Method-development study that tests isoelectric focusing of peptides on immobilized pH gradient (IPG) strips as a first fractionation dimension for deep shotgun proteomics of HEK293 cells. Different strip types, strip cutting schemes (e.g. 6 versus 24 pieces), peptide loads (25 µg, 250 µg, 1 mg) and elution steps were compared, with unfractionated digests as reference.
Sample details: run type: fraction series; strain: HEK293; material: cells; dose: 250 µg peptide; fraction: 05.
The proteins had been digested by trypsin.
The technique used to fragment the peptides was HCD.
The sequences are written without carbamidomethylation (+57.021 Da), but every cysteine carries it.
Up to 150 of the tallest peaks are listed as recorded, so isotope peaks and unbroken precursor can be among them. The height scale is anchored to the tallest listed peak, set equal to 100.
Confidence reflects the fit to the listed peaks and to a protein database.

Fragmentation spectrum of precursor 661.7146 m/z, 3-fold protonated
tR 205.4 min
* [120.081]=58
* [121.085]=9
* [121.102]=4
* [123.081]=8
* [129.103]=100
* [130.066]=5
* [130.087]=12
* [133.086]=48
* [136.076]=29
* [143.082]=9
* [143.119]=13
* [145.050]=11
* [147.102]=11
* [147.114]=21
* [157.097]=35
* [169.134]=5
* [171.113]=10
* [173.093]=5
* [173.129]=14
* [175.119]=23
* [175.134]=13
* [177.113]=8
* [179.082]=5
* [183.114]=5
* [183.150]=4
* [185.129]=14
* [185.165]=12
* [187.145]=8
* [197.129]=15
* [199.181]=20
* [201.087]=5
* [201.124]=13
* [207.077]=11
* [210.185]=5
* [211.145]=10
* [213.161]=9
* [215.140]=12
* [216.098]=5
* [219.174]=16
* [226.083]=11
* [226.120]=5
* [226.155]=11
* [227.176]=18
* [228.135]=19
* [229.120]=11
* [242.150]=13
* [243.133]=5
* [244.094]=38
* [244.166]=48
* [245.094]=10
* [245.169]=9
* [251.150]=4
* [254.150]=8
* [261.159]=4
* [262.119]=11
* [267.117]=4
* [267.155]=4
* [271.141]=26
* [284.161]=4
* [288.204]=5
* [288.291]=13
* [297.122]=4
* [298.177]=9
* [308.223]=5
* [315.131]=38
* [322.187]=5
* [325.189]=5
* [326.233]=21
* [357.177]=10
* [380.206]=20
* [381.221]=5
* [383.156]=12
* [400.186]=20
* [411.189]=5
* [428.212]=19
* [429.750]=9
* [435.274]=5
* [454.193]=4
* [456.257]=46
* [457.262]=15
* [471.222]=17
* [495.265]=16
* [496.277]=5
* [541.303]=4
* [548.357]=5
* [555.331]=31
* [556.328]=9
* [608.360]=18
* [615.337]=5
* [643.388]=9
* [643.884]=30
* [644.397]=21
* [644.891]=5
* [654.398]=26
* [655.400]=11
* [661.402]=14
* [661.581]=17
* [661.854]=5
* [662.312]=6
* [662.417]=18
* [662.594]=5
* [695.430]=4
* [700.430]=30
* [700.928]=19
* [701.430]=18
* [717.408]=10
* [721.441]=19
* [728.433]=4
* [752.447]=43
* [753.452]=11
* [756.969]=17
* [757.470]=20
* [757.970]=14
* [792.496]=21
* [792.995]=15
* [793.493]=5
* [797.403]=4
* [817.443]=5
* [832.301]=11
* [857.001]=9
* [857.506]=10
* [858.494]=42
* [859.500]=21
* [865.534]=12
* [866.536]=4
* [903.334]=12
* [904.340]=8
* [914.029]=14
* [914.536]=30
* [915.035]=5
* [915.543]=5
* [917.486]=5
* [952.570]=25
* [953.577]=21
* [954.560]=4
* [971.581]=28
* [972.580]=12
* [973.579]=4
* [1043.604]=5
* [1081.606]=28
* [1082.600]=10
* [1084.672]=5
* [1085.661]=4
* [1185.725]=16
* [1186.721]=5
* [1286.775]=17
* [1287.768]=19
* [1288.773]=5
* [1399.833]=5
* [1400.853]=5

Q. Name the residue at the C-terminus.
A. K = lysine.

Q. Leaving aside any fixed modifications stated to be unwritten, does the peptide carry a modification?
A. Yes - carbamylation on the N-terminus.

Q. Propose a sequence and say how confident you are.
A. [Carbamyl]-INEALITTILHLLNHPK
Estimated confidence: 99%

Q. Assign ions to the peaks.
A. 129.10 is a1; 130.09 is y1-NH3; 147.11 is y1; 157.10 is b1; 226.16 is y2-H2O; 244.17 is y2; 245.17 is y2 isotope; 271.14 is b2; 297.12 is internal NEA-H2O; 315.13 is internal NEA; 381.22 is y3; 383.16 is b3-NH3; 400.19 is b3; 429.75 is y7++; 454.19 is b4-NH3; 471.22 is b4; 495.27 is y4; 608.36 is y5; 643.88 is y11++; 700.43 is y12++; 700.93 is y12++ isotope; 701.43 is y12++ 2nd isotope; 721.44 is y6; 756.97 is y13++; 757.47 is y13++ isotope; 757.97 is y13++ 2nd isotope; 792.50 is y14++; 793.00 is y14++ isotope; 793.49 is y14++ 2nd isotope; 857.00 is y15++; 857.51 is y15++ isotope; 858.49 is y7; 859.50 is y7 isotope; 914.03 is y16++; 914.54 is y16++ isotope; 915.04 is y16++ 2nd isotope; 915.54 is y16++ 3rd isotope; 954.56 is y8-NH3; 971.58 is y8; 972.58 is y8 isotope; 973.58 is y8 2nd isotope; 1084.67 is y9; 1185.73 is y10; 1186.72 is y10 isotope; 1286.78 is y11; 1287.77 is y11 isotope; 1288.77 is y11 2nd isotope; 1399.83 is y12

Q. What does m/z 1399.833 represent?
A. The peak at m/z 1399.833 belongs to y12, i.e. the last 12 residues (ITTILHLLNHPK), charge 1+.